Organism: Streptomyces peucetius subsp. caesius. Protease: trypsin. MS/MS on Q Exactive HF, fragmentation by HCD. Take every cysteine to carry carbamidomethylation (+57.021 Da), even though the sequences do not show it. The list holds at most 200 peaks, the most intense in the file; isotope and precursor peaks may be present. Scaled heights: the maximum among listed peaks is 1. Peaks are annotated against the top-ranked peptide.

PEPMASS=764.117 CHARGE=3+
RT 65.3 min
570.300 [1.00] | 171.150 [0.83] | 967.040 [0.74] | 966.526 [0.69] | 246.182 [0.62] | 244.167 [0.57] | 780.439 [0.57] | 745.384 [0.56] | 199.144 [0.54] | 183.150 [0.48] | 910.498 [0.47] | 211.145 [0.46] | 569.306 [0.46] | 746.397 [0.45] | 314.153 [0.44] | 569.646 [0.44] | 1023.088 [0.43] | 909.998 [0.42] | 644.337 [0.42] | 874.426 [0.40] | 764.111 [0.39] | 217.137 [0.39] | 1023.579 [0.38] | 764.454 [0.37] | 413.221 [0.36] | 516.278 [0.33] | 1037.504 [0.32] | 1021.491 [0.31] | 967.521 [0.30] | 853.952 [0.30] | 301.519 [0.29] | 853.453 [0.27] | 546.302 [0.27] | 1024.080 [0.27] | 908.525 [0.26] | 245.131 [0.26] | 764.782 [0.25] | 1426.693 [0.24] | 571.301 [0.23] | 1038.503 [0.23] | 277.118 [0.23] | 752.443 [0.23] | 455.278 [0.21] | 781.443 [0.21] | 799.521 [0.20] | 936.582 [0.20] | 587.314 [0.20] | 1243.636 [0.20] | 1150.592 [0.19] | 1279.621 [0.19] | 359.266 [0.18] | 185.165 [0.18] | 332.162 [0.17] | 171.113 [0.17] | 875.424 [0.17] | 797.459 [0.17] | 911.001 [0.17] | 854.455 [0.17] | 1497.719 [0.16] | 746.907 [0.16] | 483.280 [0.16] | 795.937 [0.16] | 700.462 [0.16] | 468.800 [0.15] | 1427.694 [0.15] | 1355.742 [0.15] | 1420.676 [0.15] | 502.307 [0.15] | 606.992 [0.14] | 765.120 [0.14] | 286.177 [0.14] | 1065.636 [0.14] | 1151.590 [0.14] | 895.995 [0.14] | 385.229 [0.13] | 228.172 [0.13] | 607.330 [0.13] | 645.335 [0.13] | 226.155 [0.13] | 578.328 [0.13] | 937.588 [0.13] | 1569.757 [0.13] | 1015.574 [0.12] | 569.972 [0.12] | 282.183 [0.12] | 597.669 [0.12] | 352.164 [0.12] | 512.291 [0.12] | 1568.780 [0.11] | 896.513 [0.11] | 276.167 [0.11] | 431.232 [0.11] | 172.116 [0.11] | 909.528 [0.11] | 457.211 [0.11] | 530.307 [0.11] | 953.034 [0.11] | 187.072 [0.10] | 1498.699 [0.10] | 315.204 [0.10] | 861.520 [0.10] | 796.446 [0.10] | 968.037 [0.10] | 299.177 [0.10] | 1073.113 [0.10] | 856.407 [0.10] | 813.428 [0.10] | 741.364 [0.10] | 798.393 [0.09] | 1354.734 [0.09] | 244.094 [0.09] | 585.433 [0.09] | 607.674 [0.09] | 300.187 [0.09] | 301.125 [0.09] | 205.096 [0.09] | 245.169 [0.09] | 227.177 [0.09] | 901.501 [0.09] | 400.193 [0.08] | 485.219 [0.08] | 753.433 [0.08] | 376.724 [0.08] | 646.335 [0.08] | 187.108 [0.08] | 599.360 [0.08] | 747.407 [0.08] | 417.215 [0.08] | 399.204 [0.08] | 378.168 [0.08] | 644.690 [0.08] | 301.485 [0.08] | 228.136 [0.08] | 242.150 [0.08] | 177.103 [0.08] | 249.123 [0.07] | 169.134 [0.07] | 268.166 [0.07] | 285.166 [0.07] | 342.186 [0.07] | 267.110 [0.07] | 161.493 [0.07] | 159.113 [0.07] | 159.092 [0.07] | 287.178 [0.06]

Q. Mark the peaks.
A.
b2	171.113
b4++	228.136
y2-H2O	228.172
y2	246.182
b3	299.177
internal HVD	352.164
y3	359.266
internal QRD	400.193
b4	455.278
y8++	468.800
b9++	483.280
b5	570.300
b5 iso1	571.301
y5	585.433
y6	700.462
b13++	746.397
a7	752.443
prec+++	764.111
b7	780.439
b7 iso1	781.443
b14++	795.937
y7	799.521
b15++	853.453
b15++ iso1	853.952
b15++ iso2	854.455
b16-NH3++	901.501
b8	908.525
b8 iso1	909.528
b16++	909.998
b16++ iso1	910.498
b16++ iso2	911.001
y8	936.582
y8 iso1	937.588
b17++	966.526
b18++	1023.088
y9	1065.636
b12	1354.734
b12 iso1	1355.742

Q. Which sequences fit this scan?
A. AVQRDPLKGFLEHVDLLLVK
Match confidence: very strong, 99%
Alternative assignments: none

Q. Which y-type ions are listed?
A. y2, y3, y5, y6, y7, y8 and y9.

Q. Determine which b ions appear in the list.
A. b2, b3, b4, b5, b7, b8, b9, b12, b13, b14, b15, b16, b17 and b18.